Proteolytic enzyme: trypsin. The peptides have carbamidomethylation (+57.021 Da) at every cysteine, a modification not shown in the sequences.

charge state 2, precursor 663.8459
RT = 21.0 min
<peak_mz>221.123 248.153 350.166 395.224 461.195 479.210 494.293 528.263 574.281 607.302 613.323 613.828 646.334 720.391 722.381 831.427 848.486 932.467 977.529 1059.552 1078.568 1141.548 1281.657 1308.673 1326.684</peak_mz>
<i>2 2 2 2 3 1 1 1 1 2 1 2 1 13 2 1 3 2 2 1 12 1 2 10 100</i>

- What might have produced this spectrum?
  TFTEKPEVFTK
Confidence: 99%

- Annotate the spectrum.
  - parent, 1326.68
- y6, 720.39
- y9, 1078.57
- b4-H2O, 461.20
- y7, 848.49
- y3, 395.22
- b3, 350.17
- a2, 221.12
- b8, 932.47
- y10++ 13C, 613.83
- b5, 607.30
- y8, 977.53
- y10++, 613.32
- internal PEVFT, 574.28
- y4, 494.29
- b4, 479.21